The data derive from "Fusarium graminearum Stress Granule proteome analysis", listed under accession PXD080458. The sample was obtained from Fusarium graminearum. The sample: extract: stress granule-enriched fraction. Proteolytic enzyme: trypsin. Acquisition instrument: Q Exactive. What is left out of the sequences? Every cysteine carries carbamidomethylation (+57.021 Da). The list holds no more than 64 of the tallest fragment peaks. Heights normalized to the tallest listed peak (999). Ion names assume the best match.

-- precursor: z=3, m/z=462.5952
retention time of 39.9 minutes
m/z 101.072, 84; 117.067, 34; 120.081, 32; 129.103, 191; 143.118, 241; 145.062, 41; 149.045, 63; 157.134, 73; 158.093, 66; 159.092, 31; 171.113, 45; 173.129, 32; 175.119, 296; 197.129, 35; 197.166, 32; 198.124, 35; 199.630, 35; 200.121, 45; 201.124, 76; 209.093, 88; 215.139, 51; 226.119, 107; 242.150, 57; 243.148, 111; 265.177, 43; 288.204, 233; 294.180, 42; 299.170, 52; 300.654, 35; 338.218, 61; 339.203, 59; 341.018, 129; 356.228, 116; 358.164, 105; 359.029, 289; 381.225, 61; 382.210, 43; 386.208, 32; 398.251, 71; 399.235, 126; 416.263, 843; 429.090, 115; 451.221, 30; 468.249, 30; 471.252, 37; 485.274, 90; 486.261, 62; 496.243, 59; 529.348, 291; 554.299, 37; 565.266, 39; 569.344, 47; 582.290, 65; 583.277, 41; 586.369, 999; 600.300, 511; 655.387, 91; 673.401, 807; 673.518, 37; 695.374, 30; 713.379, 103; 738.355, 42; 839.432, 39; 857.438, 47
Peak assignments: 175.119 y1; 288.204 y2; 416.263 y3; 529.348 y4; 265.177 y4²⁺; 586.369 y5; 673.401 y6; 243.148 b2; 356.228 b3; 485.274 b4; 600.300 b5; 300.654 b5²⁺; 713.379 b6; 857.438 b8; 158.093 y1-NH3; 398.251 y3-H2O; 399.235 y3-NH3; 200.121 y3-NH3²⁺; 569.344 y5-NH3; 655.387 y6-H2O; 226.119 b2-NH3; 338.218 b3-H2O; 339.203 b3-NH3; 468.249 b4-NH3; 582.290 b5-H2O; 583.277 b5-NH3; 695.374 b6-H2O; 839.432 b8-H2O; 117.067 internal-SG-CO; 143.118 internal-GI-CO; 145.062 internal-SG; 171.113 internal-GI; 173.129 internal-LS-CO; 201.124 internal-LS; 242.150 internal-IQ; 299.170 internal-GIQ; 358.164 internal-LED; 386.208 internal-SGIQ; 486.261 internal-KLED; 101.072 immonium Q
Sequences that fit:
1. NKLEDLSGIQLR - 0.99
Modified residues: none; Precursor error: -2.6 ppm; Share of listed intensity explained: 79%; Bond coverage: 10 of 11; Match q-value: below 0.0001; From protein: Cytochrome b561 domain-containing protein (FUG_LOCUS35118, A0A4E9D2Q4); Location: 746-757; Residues whose order the peaks leave open: N1-K2